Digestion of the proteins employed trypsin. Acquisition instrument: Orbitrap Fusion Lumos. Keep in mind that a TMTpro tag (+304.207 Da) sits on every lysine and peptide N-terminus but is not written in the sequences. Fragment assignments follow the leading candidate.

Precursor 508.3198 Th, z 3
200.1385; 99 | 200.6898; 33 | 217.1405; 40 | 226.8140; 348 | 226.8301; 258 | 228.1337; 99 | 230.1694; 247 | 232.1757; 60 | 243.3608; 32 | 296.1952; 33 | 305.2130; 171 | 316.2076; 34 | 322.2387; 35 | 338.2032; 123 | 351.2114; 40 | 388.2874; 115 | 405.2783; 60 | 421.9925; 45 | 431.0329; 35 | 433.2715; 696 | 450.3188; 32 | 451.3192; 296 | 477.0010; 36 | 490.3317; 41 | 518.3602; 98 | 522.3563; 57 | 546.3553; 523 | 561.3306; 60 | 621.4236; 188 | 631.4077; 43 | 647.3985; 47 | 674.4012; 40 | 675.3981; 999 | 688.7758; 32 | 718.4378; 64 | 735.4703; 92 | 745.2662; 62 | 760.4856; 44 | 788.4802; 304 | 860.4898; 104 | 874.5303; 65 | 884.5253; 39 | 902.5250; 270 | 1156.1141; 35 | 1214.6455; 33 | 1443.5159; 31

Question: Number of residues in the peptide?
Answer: 8 residues.

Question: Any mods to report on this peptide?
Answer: No, none to report.

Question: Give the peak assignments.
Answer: y1+ (451.3192), y3+ (621.4236), y4+ (735.4703), b1+ (433.2715), b2+ (546.3553), b3+ (675.3981), b4+ (788.4802), b5+ (902.5250), y2-H2O+ (490.3317), y4-NH3+ (718.4378), a1+ (405.2783), a2+ (518.3602), a3+ (647.3985), a4+ (760.4856), a5+ (874.5303), int. LN-CO (200.1385), int. LN (228.1337), whole tag (305.2130)

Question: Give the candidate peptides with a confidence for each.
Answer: QIELNIGK
How sure: 0.99

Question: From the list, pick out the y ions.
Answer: y1, y3 and y4.

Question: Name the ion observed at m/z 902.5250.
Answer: mz=902.5250; ion=b5+; description=the first 5 residues (QIELN), charge 1+

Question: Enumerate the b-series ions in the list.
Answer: b1, b2, b3, b4 and b5.

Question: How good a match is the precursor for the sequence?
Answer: The error is 0.0 ppm, given a calculated m/z of 508.3198.